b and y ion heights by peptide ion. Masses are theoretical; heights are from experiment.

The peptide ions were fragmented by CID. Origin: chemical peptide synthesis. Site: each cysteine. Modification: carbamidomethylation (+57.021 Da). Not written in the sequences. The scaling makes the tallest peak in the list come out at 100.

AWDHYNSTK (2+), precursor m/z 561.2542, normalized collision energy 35
```text
#1 225.121 1 y4^2
#2 248.160 4 y2
#3 258.124 29 b2
#4 335.193 7 y3
#5 373.151 12 b3
#6 375.182 25 y6^2
#7 432.696 62 y7^2
#8 449.235 15 y4
#9 488.201 7 b8^2
#10 510.210 17 b4
#11 525.736 49 y8^2
#12 612.299 43 y5
#13 673.273 10 b5
#14 749.358 55 y6
#15 787.316 11 b6
#16 864.385 100 y7
#17 874.348 8 b7
#18 975.396 14 b8
```

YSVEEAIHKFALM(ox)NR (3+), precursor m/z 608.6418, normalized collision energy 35
```text
#1 251.103 7 b2
#2 436.197 2 y3
#3 448.245 7 y7^2
#4 479.214 2 b4
#5 516.774 11 y8^2
#6 529.269 4 b9^2
#7 549.281 8 y4
#8 573.316 8 y9^2
#9 620.318 9 y5
#10 638.322 6 b11^2
#11 673.356 24 y11^2
#12 679.293 2 b6
#13 694.864 1 b12^2
#14 737.877 59 y12^2
#15 767.387 14 y6
#16 768.382 5 b13^2
#17 787.411 100 y13^2
#18 792.377 1 b7
#19 830.927 47 y14^2
#20 895.482 3 y7
#21 929.436 3 b8
#22 1032.541 1 y8
#23 1057.531 1 b9
```

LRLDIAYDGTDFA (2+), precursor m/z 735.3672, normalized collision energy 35
```text
#1 237.123 6 y2
#2 270.192 1 b2
#3 352.150 2 y3
#4 383.277 1 b3
#5 453.198 2 y4
#6 480.761 1 b8^2
#7 498.303 8 b4
#8 509.272 2 b9^2
#9 510.219 5 y5
#10 559.796 4 b10^2
#11 611.388 33 b5
#12 617.309 24 b11^2
#13 625.246 29 y6
#14 678.825 5 y12^2
#15 682.425 46 b6
#16 690.843 100 b12^2
#17 788.310 20 y7
#18 845.488 48 b7
#19 859.347 17 y8
#20 960.515 21 b8
#21 972.431 4 y9
#22 1017.536 6 b9
#23 1118.584 11 b10
#24 1200.542 4 y11
#25 1233.611 34 b11
```